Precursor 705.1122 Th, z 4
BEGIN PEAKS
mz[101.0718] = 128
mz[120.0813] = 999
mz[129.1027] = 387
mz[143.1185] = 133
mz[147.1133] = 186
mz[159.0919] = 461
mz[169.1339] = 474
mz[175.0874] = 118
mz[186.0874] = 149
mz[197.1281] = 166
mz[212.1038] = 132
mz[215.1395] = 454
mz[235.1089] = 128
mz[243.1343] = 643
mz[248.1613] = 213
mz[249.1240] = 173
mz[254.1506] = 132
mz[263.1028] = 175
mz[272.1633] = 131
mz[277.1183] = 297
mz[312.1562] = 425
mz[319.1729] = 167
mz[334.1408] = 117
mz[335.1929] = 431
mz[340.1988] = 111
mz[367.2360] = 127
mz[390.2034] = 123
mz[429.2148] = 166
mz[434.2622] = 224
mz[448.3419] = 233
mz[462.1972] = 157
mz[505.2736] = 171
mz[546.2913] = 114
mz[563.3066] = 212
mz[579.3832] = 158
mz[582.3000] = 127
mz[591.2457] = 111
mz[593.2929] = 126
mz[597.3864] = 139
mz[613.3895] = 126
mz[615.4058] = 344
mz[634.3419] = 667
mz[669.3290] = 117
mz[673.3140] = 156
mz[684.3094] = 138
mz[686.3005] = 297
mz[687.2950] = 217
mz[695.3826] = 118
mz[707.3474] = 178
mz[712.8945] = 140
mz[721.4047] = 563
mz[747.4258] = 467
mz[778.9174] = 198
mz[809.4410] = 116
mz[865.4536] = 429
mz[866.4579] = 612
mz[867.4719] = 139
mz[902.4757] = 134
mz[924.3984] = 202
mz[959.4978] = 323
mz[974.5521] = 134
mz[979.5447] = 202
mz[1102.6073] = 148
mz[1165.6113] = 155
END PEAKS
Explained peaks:
ion	m/z
y1+ +K	147.1133
y2+ +T	248.1613
y3+ +S	335.1929
y4+ +V	434.2622
y5+ +E	563.3066
y6+ +A	634.3419
y7+ +I	747.4258
y9+ +NL	974.5521
y10+ +Q	1102.6073
y13++ +PNK	721.4047
y14++ +D	778.9174
y17++ +DFV	959.4978
b2+ +IE	243.1343
b3+ +F	390.2034
y1-H2O+	129.1027
y13-NH3++	712.8945
b6-NH3+	687.2950
a2+	215.1395
PV-CO internal	169.1339
GQ internal	186.0874
PV internal	197.1281
PN internal	212.1038
DF-CO internal	235.1089
EF-CO internal	249.1240
DF internal	263.1028
EF internal	277.1183
PVD internal	312.1562
FEG internal	334.1408
PNK internal	340.1988
FEGQ internal	462.1972
PNKQN internal	582.3000
PNKQNL internal	695.3826
immonium Q	101.0718
immonium F	120.0813
Candidate peptides:
  IEFEGQPVDFVDPNKQNLIAEVSTK 0.99
Mods: none
Bond coverage: 14 of 24
Protein: Carbamoyl-phosphate synthase [ammonia], mitochondrial (CPS1, P31327)
Protein positions: 183-207
Species: Homo sapiens
Order not shown by the fragments: I1-E2, E4-V8, D9-V11, P13-K15, N17-L18

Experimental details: The sample under study is from Homo sapiens. Sample conditions: material: liver tissue; method: LC-MS/MS, Q Exactive HF. The protease here was trypsin. Fragmentation mode: HCD.